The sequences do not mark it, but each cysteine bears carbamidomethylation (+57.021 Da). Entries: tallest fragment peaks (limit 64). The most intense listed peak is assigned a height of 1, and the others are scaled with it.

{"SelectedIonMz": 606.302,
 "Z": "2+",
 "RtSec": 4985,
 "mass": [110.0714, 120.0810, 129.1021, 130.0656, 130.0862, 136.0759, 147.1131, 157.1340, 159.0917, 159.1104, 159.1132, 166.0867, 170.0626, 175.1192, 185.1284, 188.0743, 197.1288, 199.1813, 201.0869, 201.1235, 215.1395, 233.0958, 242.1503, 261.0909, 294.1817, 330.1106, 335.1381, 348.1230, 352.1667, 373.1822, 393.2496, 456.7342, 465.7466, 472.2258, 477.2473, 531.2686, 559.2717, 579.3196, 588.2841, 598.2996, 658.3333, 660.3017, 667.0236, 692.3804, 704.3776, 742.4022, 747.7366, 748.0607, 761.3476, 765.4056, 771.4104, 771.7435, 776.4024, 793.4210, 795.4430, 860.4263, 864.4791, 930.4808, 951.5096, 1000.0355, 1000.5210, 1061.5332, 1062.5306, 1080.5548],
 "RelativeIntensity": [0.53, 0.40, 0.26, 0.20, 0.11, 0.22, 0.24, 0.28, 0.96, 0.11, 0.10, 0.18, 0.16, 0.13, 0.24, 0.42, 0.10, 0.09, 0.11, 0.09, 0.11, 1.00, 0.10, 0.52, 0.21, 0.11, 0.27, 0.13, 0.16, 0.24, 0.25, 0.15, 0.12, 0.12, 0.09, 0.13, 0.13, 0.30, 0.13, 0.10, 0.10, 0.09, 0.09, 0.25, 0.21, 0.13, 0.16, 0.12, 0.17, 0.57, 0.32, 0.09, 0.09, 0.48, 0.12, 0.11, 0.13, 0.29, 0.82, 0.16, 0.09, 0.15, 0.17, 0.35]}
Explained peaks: immonium F = 120.0810; y1-H2O = 129.1021; y1-NH3 = 130.0862; y1 = 147.1131; immonium W = 159.0917; a2 = 233.0958; b2 = 261.0909; y2 = 294.1817; b3-H2O = 330.1106; b3 = 348.1230; y3 = 393.2496; y5 = 765.4056; y6 = 864.4791; y7 = 951.5096; y8 = 1080.5548
Best candidate: MESVWWVFK (confident, 99%)
PTMs: none
Chemical formula: C60H82N12O13S
Calculated mass: 1210.5845 Da
Backbone bonds with an ion: 7 of 8
Source protein: Isoleucine--tRNA ligase, cytoplasmic (Iars1, Q8BU30)
Measured neutral mass: 1210.589 Da
Peptide ends: one end was not made by the enzyme
Order taken from the database: none

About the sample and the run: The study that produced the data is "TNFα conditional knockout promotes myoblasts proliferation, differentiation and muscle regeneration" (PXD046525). The sample originates from Mus musculus. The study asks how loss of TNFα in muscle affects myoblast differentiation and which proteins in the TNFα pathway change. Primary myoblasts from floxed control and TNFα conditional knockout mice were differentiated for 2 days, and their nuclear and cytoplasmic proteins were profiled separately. Sample conditions: material: primary myoblasts; genotype: floxed control (Tnf flox); time: 2 days differentiation; extract: cytoplasmic protein fraction. For digestion, trypsin was used. The spectra come from Orbitrap Exploris 480, and fragmentation was by HCD.